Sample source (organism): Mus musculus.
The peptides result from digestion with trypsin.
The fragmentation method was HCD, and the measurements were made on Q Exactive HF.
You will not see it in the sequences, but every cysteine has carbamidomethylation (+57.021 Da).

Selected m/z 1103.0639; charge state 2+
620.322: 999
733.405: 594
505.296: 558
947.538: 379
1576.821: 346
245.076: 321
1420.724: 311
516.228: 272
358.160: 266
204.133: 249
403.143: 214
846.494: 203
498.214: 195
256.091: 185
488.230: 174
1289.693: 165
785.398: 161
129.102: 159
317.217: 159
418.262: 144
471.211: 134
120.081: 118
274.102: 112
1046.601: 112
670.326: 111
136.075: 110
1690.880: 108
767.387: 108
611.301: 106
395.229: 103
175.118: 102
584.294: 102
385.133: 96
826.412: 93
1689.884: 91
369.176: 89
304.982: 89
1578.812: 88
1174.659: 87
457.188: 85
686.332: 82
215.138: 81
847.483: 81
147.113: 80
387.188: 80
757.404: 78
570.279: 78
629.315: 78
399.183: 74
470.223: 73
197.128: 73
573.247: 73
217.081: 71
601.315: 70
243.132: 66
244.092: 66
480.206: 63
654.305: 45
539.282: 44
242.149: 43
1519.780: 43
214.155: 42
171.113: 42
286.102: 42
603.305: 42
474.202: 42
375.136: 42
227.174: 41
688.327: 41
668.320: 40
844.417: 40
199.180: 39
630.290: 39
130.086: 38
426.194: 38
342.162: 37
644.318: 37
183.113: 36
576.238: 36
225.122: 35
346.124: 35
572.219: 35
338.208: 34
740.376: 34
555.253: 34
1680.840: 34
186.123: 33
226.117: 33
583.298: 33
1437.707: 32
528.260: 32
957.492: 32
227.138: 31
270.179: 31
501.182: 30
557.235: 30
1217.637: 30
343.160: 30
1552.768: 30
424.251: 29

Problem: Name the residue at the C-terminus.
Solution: Lysine, written K.

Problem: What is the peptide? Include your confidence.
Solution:
#1 GTDELLGVMDQVTIIN[Deamidated]STLGK: 99%

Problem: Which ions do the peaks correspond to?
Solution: y1-18 129.102 | y1-17 130.086 | y1 147.113 | internal LG 171.113 | y2-18 186.123 | internal TI-18 197.128 | internal LL-28 199.180 | y2 204.133 | internal TI 215.138 | internal TD 217.081 | internal EL-18 225.122 | internal LL 227.174 | internal EL 243.132 | internal DQ 244.092 | internal DE 245.076 | b3-18 256.091 | internal LGV 270.179 | b3 274.102 | y3 317.217 | internal DQV 343.160 | internal TDE 346.124 | internal DEL 358.160 | b4-18 385.133 | b4 403.143 | y4 418.262 | internal VMDQ 474.202 | a5 488.230 | b5-18 498.214 | y5 505.296 | b5 516.228 | a6 601.315 | y6-17 603.305 | b6-18 611.301 | y6 620.322 | b6 629.315 | b7-18 668.320 | b7 686.332 | y7 733.405 | a8 757.404 | b8-18 767.387 | b8 785.398 | y8 846.494 | y9 947.538 | y10 1046.601 | y11 1174.659 | y12 1289.693 | y13 1420.724 | y14 1519.780 | y15 1576.821 | y16 1689.884 | y16 isotope 1690.880